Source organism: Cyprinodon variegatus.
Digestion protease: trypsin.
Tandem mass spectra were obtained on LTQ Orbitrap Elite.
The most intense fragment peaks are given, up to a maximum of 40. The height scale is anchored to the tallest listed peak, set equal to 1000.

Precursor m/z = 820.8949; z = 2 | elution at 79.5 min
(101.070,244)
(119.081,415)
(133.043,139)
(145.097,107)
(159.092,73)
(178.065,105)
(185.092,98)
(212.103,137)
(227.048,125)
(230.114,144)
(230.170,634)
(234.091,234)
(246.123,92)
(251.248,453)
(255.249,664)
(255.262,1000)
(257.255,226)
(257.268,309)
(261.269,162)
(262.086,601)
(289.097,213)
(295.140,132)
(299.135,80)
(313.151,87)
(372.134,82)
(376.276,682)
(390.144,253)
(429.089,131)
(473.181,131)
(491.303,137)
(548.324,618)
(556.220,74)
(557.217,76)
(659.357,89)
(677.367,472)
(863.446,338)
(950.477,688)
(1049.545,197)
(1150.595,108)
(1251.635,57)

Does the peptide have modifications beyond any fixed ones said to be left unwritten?
Yes, modified as follows: carbamidomethylation on C2 and a TMT 6/10/11-plex tag on K12.

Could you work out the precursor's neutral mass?
1639.775 Da, calculated as (m/z − 1.00728) × 2.

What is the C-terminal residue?
K (lysine).

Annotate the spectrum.
376.276 y1, 491.303 y2, 548.324 y3, 677.367 y4, 863.446 y5, 950.477 y6, 1049.545 y7, 1150.595 y8, 1251.635 y9, 262.086 b2, 390.144 b3, 659.357 y4-H2O, 372.134 b3-H2O, 473.181 b4-H2O, 234.091 a2, 212.103 int QT-H2O, 230.114 int QT, 289.097 int C[+57.0215]Q, 101.070 imm Q, 133.043 imm C(cam), 159.092 imm W, 230.170 tag ion

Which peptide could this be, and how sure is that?
TC[+57.0215]QTTVSWEGDK[+229.1629] (99%)

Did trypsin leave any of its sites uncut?
Zero.

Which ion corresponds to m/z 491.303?
m/z 491.303: y2, the last 2 residues (DK), charge 1+.